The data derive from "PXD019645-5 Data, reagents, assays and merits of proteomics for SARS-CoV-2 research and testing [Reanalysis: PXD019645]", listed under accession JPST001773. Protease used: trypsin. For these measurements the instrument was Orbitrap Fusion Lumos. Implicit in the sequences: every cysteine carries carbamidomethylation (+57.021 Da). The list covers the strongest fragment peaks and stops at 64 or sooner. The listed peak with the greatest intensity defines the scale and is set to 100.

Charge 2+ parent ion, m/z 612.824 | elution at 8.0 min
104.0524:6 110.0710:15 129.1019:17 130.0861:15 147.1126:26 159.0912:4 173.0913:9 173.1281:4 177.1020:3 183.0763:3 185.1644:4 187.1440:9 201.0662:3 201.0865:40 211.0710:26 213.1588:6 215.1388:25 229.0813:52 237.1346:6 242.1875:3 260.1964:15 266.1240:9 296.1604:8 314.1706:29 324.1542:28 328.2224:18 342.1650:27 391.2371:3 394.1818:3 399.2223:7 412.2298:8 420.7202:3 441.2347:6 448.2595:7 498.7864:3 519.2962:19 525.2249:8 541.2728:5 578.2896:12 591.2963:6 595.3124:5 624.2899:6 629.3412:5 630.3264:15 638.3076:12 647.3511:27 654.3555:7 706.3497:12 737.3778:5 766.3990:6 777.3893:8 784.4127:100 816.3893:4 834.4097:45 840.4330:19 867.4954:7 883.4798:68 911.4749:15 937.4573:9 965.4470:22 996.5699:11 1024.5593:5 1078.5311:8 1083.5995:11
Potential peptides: {"AELAWLEHQK": "99%"}
Calculated mass: 1223.6299 Da | Explained intensity: 25% | Cleavages seen: 7 of 9 | Neutral mass: 1223.633 Da
Annotated peaks: 110.0710 imm(H); 129.1019 y1-18; 130.0861 y1-17; 147.1126 y1; 159.0912 imm(W); 173.0913 a2; 183.0763 b2-18; 201.0865 b2; 296.1604 b3-18; 314.1706 b3; 412.2298 y3; 420.7202 y6^2; 541.2728 y4; 654.3555 y5; 840.4330 y6; 911.4749 y7; 1024.5593 y8; 1078.5311 b9